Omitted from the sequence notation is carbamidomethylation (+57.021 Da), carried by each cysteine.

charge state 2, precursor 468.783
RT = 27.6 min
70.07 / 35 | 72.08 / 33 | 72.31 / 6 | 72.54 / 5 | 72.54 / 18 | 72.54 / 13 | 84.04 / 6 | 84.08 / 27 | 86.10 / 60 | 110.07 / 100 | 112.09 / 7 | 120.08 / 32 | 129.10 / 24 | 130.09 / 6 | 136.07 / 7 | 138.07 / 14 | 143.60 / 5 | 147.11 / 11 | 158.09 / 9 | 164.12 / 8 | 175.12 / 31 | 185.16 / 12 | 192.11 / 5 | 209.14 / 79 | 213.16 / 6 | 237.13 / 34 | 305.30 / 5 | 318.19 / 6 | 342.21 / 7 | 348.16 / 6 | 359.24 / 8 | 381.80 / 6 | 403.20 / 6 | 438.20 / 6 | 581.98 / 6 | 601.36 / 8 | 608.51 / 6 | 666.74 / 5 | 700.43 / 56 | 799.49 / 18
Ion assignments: y1+ (175.12), y3+ (359.24), y5+ (601.36), y6+ (700.43), b2+ (237.13), y1-NH3+ (158.09), b3-H2O+ (318.19), a2+ (209.14), internal VL-CO (185.16), internal VL (213.16), V immonium (72.08), E-H2O immonium (84.04), L/I immonium (86.10), H immonium (110.07), R-NH3 immonium (112.09)
Putative peptide: HVVLELAR
Match confidence: 99%
Cleavages seen: 4 of 7
From protein: D-alanine aminotransferase (dat, A0A0K2GIU1)
Species: Nitrospira moscoviensis
Order not shown by the fragments: H1-V2, L4-E5, L6-A7

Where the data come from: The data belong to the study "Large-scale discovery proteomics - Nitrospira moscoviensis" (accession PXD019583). Source organism: Nitrospira moscoviensis. Sample conditions: run type: fraction series; strain: M-1; genome: NZ_CP011801.1; material: cells; medium: NOB mineral salts medium with nitrite; setting: membrane bioreactor, steady state; extract: soluble protein fraction, high pH reversed-phase fractionated; fraction: high pH fraction 4. The peptides come from proteins digested with trypsin. Instrument for these spectra: Q Exactive.